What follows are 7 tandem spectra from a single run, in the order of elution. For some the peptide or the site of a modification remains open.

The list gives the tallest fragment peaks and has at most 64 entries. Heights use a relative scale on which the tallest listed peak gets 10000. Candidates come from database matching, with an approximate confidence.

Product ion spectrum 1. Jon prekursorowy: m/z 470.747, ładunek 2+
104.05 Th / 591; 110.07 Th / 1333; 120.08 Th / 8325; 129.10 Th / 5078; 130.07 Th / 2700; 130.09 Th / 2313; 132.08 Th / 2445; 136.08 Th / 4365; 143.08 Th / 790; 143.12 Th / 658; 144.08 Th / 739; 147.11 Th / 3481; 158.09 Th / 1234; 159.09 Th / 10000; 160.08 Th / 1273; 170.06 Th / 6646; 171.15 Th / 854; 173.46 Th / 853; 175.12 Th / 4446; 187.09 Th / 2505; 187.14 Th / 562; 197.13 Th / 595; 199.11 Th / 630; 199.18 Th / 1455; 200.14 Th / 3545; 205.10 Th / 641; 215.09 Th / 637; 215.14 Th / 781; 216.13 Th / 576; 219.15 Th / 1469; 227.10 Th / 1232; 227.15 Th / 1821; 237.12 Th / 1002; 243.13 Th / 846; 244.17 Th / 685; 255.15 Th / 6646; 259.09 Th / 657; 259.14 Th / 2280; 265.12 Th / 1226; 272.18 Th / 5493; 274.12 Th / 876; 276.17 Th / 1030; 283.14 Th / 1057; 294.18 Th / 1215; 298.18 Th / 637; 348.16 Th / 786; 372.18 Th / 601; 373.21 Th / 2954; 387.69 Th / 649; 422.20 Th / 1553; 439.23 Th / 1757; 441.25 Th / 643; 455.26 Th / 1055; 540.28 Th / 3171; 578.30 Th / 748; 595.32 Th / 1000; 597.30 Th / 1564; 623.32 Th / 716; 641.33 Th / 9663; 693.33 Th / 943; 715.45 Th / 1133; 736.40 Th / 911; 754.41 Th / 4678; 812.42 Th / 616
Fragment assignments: 159.09 (Imm-W) | 641.33 (y5) | 272.18 (a2) | 754.41 (y6) | 175.12 (y1) | 136.08 (Imm-Y) | 540.28 (y4) | 259.14 (y2-NH3) | 439.23 (y3) | 422.20 (y3-NH3) | 158.09 (y1-NH3) | 276.17 (y2) | 736.40 (y6-H2O) | 623.32 (y5-H2O)
Assignment: WLTTYTR
Reliability: 0.99
Next best: -
PTMs: none

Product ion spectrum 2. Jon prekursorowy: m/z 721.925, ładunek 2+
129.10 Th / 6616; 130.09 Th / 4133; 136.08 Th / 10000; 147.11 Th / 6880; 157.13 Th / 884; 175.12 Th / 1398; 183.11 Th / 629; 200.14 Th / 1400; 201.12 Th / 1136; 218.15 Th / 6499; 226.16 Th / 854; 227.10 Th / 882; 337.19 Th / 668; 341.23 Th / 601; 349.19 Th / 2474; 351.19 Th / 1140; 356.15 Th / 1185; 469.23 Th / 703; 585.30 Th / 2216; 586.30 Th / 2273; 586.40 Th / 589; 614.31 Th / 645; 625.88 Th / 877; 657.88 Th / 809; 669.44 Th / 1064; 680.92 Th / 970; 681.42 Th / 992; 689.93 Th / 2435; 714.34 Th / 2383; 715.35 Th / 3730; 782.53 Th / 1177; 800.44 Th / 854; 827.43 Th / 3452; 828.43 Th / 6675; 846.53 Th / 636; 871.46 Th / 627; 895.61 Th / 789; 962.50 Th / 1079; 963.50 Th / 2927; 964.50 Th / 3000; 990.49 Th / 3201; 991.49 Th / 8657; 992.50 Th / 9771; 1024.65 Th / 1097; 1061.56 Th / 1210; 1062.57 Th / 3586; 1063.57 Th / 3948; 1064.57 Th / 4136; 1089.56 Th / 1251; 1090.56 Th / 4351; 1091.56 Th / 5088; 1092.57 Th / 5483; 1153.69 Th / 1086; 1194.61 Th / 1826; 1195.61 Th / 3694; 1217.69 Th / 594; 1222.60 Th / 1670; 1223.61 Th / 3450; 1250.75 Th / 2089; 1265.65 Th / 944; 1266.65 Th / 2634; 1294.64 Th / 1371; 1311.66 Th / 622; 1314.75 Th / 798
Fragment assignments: no ion series assigned
Assignment: none found

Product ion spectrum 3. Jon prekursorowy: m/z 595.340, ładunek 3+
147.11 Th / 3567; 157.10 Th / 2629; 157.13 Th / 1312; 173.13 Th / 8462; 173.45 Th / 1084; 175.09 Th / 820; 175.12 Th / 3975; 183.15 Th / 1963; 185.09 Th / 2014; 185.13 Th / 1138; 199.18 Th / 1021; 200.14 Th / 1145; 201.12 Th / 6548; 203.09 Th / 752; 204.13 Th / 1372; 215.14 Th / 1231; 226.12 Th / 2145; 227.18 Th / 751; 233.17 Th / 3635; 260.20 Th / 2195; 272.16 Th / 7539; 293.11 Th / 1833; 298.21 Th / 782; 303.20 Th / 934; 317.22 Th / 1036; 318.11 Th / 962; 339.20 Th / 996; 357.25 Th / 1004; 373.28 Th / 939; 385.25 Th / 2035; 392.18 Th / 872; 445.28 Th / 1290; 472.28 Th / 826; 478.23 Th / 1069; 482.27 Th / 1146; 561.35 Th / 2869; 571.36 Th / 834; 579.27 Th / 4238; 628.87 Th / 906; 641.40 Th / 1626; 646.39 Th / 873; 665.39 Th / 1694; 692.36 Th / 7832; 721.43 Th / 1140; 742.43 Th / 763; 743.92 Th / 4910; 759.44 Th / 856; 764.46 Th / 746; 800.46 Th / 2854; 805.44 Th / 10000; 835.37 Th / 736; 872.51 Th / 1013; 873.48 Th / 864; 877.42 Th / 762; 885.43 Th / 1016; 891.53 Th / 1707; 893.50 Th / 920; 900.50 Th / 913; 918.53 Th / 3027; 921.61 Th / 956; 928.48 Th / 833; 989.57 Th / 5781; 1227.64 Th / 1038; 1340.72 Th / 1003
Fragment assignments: 743.92 (y14 2+) | 147.11 (y1) | 800.46 (y15 2+) | 157.10 (a2) | 260.20 (y2) | 185.09 (b2) | 445.28 (y5) | 317.22 (y3) | 628.87 (y12 2+) | 759.44 (y8) | 571.36 (y11 2+)
Assignment: SPITEDRIITNVGAGLK
Reliability: 0.90
Next best: -
PTMs: none
Probably co-isolated: SNKVDNTEEVYEILK [z=3] - 373.28 (y3) | 665.39 (y5) | 764.46 (y6) | 893.50 (y7)

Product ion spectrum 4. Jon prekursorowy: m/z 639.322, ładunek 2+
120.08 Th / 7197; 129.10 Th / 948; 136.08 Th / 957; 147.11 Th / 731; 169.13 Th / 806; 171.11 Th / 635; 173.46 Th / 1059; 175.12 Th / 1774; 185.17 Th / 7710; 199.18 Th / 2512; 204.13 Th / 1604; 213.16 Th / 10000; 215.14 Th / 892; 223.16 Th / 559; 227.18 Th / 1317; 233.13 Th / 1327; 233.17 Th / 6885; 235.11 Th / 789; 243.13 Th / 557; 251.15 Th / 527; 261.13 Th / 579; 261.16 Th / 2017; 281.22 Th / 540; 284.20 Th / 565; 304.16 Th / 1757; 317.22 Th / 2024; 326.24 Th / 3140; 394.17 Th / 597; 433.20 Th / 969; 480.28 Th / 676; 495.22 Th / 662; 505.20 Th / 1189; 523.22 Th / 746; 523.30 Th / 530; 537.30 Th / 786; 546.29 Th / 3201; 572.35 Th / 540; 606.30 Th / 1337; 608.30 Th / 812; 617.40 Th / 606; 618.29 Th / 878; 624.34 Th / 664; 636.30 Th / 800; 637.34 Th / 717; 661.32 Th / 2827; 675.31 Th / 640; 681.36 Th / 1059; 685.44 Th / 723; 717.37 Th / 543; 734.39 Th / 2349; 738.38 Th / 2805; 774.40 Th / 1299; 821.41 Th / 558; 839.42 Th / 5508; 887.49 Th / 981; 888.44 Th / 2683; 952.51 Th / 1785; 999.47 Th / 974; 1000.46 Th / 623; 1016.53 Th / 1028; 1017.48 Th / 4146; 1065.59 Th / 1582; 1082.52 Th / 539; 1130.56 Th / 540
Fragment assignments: 120.08 (Imm-F) | 233.17 (a2) | 1017.48 (y8) | 546.29 (y4) | 661.32 (y5) | 888.44 (y7) | 261.16 (b2) | 175.12 (y1) | 304.16 (y2) | 774.40 (y6) | 999.47 (y8-H2O) | 433.20 (y3) | 1000.46 (y8-NH3) | 1130.56 (y9)
Assignment: FLENLDIEER
Reliability: 0.99
Next best: -
PTMs: none
Probably co-isolated: VILITGGSGYLGK [z=2] - 147.11 (y1) | 204.13 (y2) | 213.16 (b2) | 317.22 (y3) | 326.24 (b3) | 480.28 (y4) | 537.30 (y5) | 624.34 (y6) | 681.36 (y7) | 738.38 (y8) | 839.42 (y9) | 952.51 (y10) | 1065.59 (y11)

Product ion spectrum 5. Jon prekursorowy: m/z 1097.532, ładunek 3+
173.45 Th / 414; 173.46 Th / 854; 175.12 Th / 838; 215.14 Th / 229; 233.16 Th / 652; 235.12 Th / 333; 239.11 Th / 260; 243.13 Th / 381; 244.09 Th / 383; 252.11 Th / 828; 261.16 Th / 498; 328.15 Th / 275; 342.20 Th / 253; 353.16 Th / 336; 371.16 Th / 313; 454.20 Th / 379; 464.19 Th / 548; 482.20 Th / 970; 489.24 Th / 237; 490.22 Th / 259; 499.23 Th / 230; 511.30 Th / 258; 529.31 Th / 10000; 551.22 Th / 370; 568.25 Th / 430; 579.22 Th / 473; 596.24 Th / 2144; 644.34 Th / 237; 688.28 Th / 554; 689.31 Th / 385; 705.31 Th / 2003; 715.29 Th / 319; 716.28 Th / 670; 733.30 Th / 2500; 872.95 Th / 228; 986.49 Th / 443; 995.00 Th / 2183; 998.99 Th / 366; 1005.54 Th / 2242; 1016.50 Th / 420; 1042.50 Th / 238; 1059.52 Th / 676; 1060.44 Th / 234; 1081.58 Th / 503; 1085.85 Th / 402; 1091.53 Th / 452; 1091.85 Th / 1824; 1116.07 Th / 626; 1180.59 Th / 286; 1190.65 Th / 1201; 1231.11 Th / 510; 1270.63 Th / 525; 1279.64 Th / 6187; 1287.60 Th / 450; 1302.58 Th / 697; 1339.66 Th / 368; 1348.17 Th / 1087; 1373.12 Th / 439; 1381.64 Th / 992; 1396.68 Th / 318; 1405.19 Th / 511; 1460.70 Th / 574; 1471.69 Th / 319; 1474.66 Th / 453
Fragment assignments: 529.31 (y5) | 1279.64 (y25 2+) | 733.30 (b6) | 995.00 (y20 2+) | 596.24 (b5) | 705.31 (a6) | 1091.85 (p-NH3 3+) | 1348.17 (y26 2+) | 1381.64 (b26 2+) | 482.20 (b4) | 175.12 (y1) | 252.11 (internal-HN) | 1302.58 (b11) | 1059.52 (y21 2+) | 716.28 (b6-NH3) | 1116.07 (y22 2+) | 464.19 (b4-H2O) | 1270.63 (y25-H2O 2+) | 1405.19 (y27 2+) | 1231.11 (y24 2+) | 1081.58 (y11-NH3) | 579.22 (b5-NH3) | 1091.53 (p-H2O 3+) | 986.49 (y20-NH3 2+) | 1373.12 (b26-NH3 2+) | 568.25 (a5) | 1016.50 (y29 3+) | 244.09 (b2) | 243.13 (internal-EI) | 454.20 (a4) | 1339.66 (y26-NH3 2+) | 353.16 (internal-THN) | 235.12 (internal-HP) | 715.29 (b6-H2O) | 1396.68 (y27-NH3 2+) | 1180.59 (y23 2+) | 328.15 (internal-PTE) | 239.11 (internal-TH) | 490.22 (internal-THNH) | 511.30 (y5-H2O) | 644.34 (y6) | 1060.44 (b9) | 215.14 (internal-EI-CO) | 872.95 (y18 2+)
Assignment: NETHNHPTEIEPFGGASTC[Carbamidomethyl]LGGAIRDPLSGR
Reliability: 0.90
Next best: -
PTMs: carbamidomethylation on C19

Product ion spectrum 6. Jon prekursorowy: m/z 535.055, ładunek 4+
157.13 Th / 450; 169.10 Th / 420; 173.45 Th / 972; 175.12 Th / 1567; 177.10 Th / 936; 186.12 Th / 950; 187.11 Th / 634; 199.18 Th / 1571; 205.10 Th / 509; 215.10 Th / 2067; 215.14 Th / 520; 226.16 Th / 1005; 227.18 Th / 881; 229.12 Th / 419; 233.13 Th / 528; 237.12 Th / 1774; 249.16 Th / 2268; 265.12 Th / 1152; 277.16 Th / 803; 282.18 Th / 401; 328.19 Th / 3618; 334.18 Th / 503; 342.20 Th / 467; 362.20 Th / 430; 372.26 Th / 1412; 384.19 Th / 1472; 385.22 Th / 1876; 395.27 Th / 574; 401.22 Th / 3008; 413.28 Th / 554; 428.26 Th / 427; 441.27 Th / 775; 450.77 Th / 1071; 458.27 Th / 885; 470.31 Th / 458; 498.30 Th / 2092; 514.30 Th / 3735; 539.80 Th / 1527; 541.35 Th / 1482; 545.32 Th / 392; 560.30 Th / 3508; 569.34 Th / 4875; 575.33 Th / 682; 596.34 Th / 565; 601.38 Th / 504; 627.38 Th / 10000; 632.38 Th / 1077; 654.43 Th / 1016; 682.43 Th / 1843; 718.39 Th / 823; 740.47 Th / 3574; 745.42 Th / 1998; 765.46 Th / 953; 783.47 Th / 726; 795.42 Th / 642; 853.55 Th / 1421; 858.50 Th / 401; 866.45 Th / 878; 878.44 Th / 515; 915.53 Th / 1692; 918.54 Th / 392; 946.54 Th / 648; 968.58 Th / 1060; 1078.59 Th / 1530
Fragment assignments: 569.34 (b5) | 560.30 (y5) | 498.30 (b4) | 745.42 (y7) | 385.22 (b3) | 682.43 (b6) | 915.53 (y9) | 1078.59 (y10) | 539.80 (y10 2+) | 541.35 (a5) | 654.43 (a6) | 765.46 (b7-H2O) | 458.27 (y9 2+) | 783.47 (b7) | 946.54 (b8) | 596.34 (y11 2+) | 334.18 (internal-IYG) | 342.20 (internal-VEI) | 470.31 (a4) | 362.20 (y3) | 858.50 (y8) | 918.54 (a8)
Assignment: RVEIALTYIYGIGKPTSQK
Reliability: 0.99
Next best: -
PTMs: none
Probably co-isolated: VDLIIIPER [z=2] - 175.12 (y1) | 215.10 (b2) | 328.19 (b3) | 401.22 (y3) | 441.27 (b4) | 514.30 (y4) | 627.38 (y5) | 740.47 (y6) | 853.55 (y7) | 968.58 (y8)

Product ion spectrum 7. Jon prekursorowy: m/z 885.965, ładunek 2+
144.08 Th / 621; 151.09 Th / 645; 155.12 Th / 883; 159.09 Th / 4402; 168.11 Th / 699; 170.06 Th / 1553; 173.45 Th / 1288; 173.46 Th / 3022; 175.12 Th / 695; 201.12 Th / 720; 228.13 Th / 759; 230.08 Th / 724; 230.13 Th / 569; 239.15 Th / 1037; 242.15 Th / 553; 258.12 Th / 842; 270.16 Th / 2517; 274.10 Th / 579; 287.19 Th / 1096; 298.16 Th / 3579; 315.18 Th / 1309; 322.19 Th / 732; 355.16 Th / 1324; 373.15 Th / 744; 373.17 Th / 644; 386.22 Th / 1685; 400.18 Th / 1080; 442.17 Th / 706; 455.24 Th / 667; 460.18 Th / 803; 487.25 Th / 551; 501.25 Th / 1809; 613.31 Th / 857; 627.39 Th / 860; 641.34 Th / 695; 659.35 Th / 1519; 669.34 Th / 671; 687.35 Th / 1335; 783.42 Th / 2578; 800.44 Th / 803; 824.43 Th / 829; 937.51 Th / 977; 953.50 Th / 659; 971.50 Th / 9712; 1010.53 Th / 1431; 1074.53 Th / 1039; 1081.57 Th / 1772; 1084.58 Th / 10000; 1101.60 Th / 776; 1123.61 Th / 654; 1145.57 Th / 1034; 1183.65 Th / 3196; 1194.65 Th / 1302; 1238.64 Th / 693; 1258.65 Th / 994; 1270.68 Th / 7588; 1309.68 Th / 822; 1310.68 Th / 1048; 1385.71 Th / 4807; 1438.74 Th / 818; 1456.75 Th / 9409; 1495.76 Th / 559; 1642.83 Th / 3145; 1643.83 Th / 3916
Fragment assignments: 1084.58 (y9) | 971.50 (y8) | 1456.75 (y13) | 1270.68 (y11) | 1385.71 (y12) | 159.09 (Imm-W) | 1643.83 (y14 13C) | 298.16 (b2-NH3) | 1183.65 (y10) | 1642.83 (y14) | 783.42 (y6) | 501.25 (b4) | 386.22 (b3) | 659.35 (a6) | 687.35 (b6) | 315.18 (b2) | 287.19 (a2) | 613.31 (y4) | 258.12 (internal-WA) | 1438.74 (y13-H2O) | 460.18 (internal-WADS) | 800.44 (b7) | 373.15 (internal-WAD) | 322.19 (y2) | 201.12 (internal-IS) | 669.34 (b6-H2O) | 373.17 (internal-ADSV) | 274.10 (internal-ADS) | 230.13 (internal-WA-CO) | 242.15 (internal-LQ)
Assignment: KWADSVISTGLQYRF
Reliability: 0.99
Next best: -
PTMs: none
Probably co-isolated: DGGLGIIAGGGM[Oxidation]EPELLR [z=2] - 175.12 (y1) | 230.08 (b3) | 400.18 (b5) | 627.39 (y5) | 1074.53 (y10) | 1145.57 (y11) | 1258.65 (y12)

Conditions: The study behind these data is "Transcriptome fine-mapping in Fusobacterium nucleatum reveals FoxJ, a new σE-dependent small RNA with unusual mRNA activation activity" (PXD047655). The sample material stems from Fusobacterium nucleatum subsp. nucleatum ATCC 23726. Digestion: trypsin. MS/MS on Orbitrap Fusion, fragmentation by HCD.